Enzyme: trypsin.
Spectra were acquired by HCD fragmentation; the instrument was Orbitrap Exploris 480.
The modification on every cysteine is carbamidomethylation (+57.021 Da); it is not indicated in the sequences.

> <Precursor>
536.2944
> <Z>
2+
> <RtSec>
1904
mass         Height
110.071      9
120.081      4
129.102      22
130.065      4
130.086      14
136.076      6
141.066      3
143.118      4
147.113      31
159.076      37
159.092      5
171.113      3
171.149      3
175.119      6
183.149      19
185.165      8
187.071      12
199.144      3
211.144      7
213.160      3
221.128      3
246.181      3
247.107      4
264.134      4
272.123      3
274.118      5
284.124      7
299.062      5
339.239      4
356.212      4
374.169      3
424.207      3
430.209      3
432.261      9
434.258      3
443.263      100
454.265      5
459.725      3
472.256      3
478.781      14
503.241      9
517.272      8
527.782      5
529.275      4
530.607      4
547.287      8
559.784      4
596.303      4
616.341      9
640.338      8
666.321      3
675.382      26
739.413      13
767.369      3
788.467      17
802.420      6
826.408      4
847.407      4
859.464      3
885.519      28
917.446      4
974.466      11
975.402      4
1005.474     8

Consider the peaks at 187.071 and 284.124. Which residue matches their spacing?
The residue matching the gap of 97.053 is proline (P), residue mass 97.053.

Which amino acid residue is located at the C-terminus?
Lysine, i.e. K.

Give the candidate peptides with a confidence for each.
#1 DAPIKDWVK, probability 99%

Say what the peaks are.
| m/z | ion |
|---|---|
| 147.113 | y1 +K |
| 246.181 | y2 +V |
| 432.261 | y3 +W |
| 547.287 | y4 +D |
| 675.382 | y5 +K |
| 788.467 | y6 +I |
| 885.519 | y7 +P |
| 443.263 | y7++ |
| 478.781 | y8++ +A |
| 187.071 | b2 +DA |
| 284.124 | b3 +P |
| 826.408 | b7 |
| 129.102 | y1-H2O |
| 130.086 | y1-NH3 |
| 529.275 | y4-H2O |
| 434.258 | y7-H2O++ |
| 159.076 | a2 |
| 527.782 | prec-NH3++ |
| 183.149 | internal PI-CO |
| 211.144 | internal PI |
| 339.239 | internal PIK |
| 430.209 | internal KDW |
| 454.265 | internal PIKD |
| 739.413 | internal PIKDWV |
| 159.092 | Imm-W |
Likely also present: VGDWVNVER, charge 2, m/z 537.27; its peaks: y1 175.119, b3 272.123, y4 517.272, y5 616.341, y6 802.420, y7 917.446, y8 974.466